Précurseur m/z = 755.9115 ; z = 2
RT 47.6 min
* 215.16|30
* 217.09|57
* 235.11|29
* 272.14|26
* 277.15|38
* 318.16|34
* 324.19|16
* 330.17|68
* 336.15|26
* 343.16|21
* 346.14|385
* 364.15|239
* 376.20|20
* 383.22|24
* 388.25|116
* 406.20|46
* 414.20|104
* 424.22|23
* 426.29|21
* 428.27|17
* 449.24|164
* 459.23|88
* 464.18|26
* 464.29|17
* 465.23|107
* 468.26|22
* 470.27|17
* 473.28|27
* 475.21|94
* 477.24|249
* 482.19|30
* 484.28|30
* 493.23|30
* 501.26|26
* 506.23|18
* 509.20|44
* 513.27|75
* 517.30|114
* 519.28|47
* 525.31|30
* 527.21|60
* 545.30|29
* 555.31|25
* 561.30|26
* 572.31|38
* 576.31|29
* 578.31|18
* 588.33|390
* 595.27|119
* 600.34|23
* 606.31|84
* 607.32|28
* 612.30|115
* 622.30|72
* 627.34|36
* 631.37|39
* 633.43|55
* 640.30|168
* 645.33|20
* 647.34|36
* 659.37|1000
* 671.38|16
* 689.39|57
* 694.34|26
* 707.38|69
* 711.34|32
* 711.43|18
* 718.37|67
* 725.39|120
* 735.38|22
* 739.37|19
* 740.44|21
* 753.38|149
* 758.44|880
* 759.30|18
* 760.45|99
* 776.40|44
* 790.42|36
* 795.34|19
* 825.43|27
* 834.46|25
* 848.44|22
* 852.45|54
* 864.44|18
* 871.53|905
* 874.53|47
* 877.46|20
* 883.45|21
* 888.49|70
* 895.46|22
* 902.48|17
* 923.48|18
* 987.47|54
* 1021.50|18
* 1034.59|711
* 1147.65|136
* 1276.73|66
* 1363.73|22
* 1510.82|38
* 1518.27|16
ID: FSELYLVAAEAAVK
ID confidence: 0.99
Molecular formula: C71H111N15O21; Theoretical neutral mass: 1509.8079 Da; Precursor mass error: +0.4 ppm; Cleavages seen: 10 of 13; From protein: Starch-binding associating with outer membrane (SAMN05444388_11738, A0A1M5VFK1); Residues: 498-511; Organism: Flavobacterium johnsoniae; Observed mass: 1509.808 Da
Labelled peaks: 659.37 = y7 | 871.53 = y9 | 758.44 = y8 | 1034.59 = y10 | 588.33 = y6 | 346.14 = b3-H2O | 477.24 = b4 | 364.15 = b3 | 640.30 = b5 | 449.24 = a4 | 753.38 = b6 | 1147.65 = y11 | 725.39 = a6 | 388.25 = y4 | 612.30 = a5 | 517.30 = y5 | 459.23 = b4-H2O | 1276.73 = y12 | 852.45 = b7 | 406.20 = ELY internal | 277.15 = LY internal | 1510.82 = parent | 493.23 = SELY internal | 235.11 = b2 | 336.15 = a3 | 834.46 = b7-H2O | 1363.73 = y13 | 735.38 = b6-H2O | 740.44 = y8-H2O | 923.48 = b8

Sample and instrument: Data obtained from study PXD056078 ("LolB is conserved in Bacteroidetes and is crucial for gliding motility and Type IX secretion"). Organism(s): Flavobacterium johnsoniae. The sample was digested using trypsin. The measurements were made on timsTOF Pro.